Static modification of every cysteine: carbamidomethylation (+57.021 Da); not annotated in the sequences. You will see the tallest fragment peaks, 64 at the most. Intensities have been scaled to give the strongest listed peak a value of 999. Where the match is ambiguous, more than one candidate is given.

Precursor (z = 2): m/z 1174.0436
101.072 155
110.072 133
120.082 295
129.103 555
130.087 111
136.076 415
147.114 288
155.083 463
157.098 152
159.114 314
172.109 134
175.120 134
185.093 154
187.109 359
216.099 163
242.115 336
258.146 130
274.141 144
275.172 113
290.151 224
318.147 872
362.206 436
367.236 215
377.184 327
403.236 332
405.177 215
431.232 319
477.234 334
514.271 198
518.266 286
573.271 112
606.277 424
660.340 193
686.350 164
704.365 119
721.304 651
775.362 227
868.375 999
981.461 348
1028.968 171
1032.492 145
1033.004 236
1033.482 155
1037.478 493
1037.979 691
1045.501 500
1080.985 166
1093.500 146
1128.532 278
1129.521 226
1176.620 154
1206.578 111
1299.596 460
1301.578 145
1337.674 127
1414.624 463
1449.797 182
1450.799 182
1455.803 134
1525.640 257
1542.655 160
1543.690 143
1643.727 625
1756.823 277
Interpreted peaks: 868.375 -> y7+ | 318.147 -> internal PGY | 1037.979 -> y18++ isotope | 721.304 -> y6+ | 1643.727 -> y14+ | 129.103 -> y1-H2O+ | 1037.478 -> y18++ | 155.083 -> internal PG | 1414.624 -> y12+ | 1299.596 -> y11+ | 362.206 -> y3+ | 606.277 -> y5+ | 136.076 -> imm. Y | 187.109 -> b2+ | 981.461 -> y8+ | 242.115 -> internal SPG | 477.234 -> y4+ | 431.232 -> internal PGYL | 159.114 -> a2+ | 120.082 -> imm. F | 147.114 -> y1+ | 1128.532 -> y9+ | 1756.823 -> y15+ | 1525.640 -> y13-NH3+ | 405.177 -> internal SPGY | 660.340 -> internal PGYLTQ | 1028.968 -> y18-NH3++ | 686.350 -> b7-H2O+ | 216.099 -> internal SQ | 101.072 -> imm. Q | 185.093 -> internal SP | 157.098 -> internal SP-CO | 274.141 -> b3+ | 258.146 -> y2-NH3+ | 704.365 -> b7+ | 275.172 -> y2+ | 573.271 -> b6-H2O+ | 130.087 -> y1-NH3+
Best match: SVSPGYLTQDGNFIFDEDSQK
How sure: 0.99
Alternatives: n/a
PTMs: none; Elemental formula: C103H151N25O38; Precursor mass error: +3.2 ppm; From protein: Glucose-signaling factor 2 (CAALFM_C100210CA, A0A1D8PC56); Protein positions: 71-91; Organism: Candida albicans

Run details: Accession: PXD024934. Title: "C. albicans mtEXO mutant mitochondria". organism=Candida albicans. The sample: material: isolated mitochondria; extract: FASP trypsin digest. Digestion of the proteins employed trypsin. Setup: LTQ Orbitrap Elite, HCD.